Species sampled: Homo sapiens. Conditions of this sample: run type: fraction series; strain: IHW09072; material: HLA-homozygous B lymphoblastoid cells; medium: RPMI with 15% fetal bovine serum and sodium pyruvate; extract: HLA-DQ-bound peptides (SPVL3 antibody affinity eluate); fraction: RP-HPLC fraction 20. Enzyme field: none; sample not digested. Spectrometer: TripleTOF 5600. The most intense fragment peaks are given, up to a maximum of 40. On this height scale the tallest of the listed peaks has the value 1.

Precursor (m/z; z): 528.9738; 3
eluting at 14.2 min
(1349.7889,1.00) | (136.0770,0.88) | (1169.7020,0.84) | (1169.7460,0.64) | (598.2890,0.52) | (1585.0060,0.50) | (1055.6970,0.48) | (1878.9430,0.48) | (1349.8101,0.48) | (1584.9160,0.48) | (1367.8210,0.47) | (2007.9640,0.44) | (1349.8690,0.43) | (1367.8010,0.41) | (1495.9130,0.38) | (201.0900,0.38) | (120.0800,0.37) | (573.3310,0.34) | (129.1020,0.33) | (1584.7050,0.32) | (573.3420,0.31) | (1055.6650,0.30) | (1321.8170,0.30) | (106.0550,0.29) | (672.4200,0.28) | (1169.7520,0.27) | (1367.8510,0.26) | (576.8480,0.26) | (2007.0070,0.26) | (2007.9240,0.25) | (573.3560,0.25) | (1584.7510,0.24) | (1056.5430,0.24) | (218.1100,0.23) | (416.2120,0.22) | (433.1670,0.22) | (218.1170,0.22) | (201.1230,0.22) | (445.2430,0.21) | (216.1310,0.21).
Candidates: {"KSPLFVGKVVNPTQA": "99%"}
Precursor error: -2.5 ppm | Share of listed intensity explained: 39% | Bonds covered: 7 of 14 | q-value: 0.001 | Protein: Alpha-1-antiproteinase (SERPINA1, P34955) | Residues: 402-416 | Residues whose order the peaks leave open: K1-S2, P3-F5, G7-V10, P12-T13
Fragment ions: y2+ at 218.1170, y4+ at 416.2120, b2+ at 216.1310, b5+ at 573.3420, b6+ at 672.4200, b10+ at 1055.6650, b11+ at 1169.7020, b13+ at 1367.8010, b14+ at 1495.9130, y2-NH3+ at 201.0900, b11-NH3++ at 576.8480, b13-H2O+ at 1349.7889, precursor+ at 1584.9160, int. SPLF at 445.2430, Imm-F at 120.0800